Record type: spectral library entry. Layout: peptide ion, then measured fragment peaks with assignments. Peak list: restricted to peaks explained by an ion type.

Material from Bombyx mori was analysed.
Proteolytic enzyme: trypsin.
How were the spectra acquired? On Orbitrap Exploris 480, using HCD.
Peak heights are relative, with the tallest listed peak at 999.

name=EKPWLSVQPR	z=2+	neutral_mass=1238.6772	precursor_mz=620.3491
159.09 / 146 "Imm-W"
175.12 / 282 "y1"
240.14 / 492 "b2-18"
255.15 / 88 "y2-17"
256.15 / 281 "PW-28 internal"
272.17 / 149 "y2"
284.14 / 429 "PW internal"
397.23 / 94 "PWL internal"
491.78 / 231 "y8^2"
586.34 / 529 "y5"
699.42 / 780 "y6"
885.50 / 458 "y7"
982.55 / 999 "y8"
END
Confidence: high, 99%

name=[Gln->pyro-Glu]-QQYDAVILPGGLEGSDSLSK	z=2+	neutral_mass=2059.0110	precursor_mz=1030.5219
212.10 / 34 "a2"
234.15 / 50 "y2"
240.10 / 161 "b2"
279.10 / 57 "YD internal"
325.19 / 29 "LPGG internal"
350.14 / 178 "YDA internal"
434.26 / 41 "y4"
454.23 / 51 "PGGLE internal"
518.19 / 735 "b4"
549.29 / 28 "y5"
561.23 / 38 "a5"
573.79 / 34 "y12^2"
589.23 / 999 "b5"
660.30 / 61 "a6"
688.30 / 401 "b6"
693.35 / 118 "y7"
801.38 / 59 "b7"
822.39 / 47 "y8"
992.49 / 48 "y10"
1049.52 / 75 "y11"
1128.56 / 85 "y12-18"
1146.57 / 990 "y12"
1241.65 / 37 "y13-18"
1259.66 / 299 "y13"
1372.74 / 138 "y14"
END
Confidence: high, 99%

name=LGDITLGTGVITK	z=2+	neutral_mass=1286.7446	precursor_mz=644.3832
147.11 / 384 "y1"
171.11 / 161 "b2"
187.15 / 118 "IT-28 internal"
197.13 / 78 "IT-18 internal"
215.14 / 143 "IT internal"
254.15 / 189 "TLG-18 internal"
272.16 / 197 "TLG internal"
286.14 / 999 "b3"
315.17 / 97 "GTGV internal"
361.25 / 204 "y3"
371.23 / 288 "TGVI internal"
385.25 / 284 "ITLG internal"
387.19 / 113 "GDIT internal"
482.26 / 108 "b5-18"
500.28 / 80 "b5"
517.34 / 88 "y5"
618.39 / 102 "y6"
675.41 / 620 "y7"
788.49 / 370 "y8"
889.54 / 638 "y9"
1174.68 / 137 "y12"
END
Confidence: high, 98%